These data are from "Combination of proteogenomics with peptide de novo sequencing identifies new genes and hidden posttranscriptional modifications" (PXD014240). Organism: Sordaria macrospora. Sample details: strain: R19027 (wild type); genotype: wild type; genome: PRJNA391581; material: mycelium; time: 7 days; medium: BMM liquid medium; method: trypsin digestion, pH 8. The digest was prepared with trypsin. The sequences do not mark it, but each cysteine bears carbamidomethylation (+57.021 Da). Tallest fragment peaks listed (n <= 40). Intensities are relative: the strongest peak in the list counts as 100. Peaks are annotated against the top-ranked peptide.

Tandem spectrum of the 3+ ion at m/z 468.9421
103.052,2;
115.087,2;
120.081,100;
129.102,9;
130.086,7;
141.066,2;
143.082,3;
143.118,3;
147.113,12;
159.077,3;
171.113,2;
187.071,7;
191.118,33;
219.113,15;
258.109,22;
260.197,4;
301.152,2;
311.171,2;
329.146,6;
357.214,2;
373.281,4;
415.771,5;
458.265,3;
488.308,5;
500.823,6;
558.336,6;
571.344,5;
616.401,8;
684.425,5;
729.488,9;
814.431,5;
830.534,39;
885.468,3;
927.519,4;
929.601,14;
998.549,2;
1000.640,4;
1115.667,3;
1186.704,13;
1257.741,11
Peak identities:
ion	m/z
y1 +K	147.113
y2 +I	260.197
y3 +I	373.281
y4 +D	488.308
y5 +K	616.401
y6 +L	729.488
y7 +T	830.534
y7++	415.771
y8 +V	929.601
y9 +A	1000.640
y9++	500.823
y10 +D	1115.667
y10++	558.336
y11 +A	1186.704
y12 +A	1257.741
b2 +FA	219.113
y1-H2O	129.102
y1-NH3	130.086
a2	191.118
internal AA-CO	115.087
internal AA	143.082
internal AV-CO	143.118
internal AD-CO	159.077
internal AV	171.113
internal AD	187.071
internal AAD	258.109
internal AADA	329.146
internal LKD	357.214
immonium F	120.081
Candidate peptides:
1) FAADAVTLKDIIK | 99%
Modifications: none; Calculated monoisotopic mass: 1403.8024 Da; Precursor error: +1.5 ppm; Intensity explained: 91%; Bonds covered: 12 of 12; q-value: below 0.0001; Precursor neutral mass: 1403.804 Da; Order taken from the database: none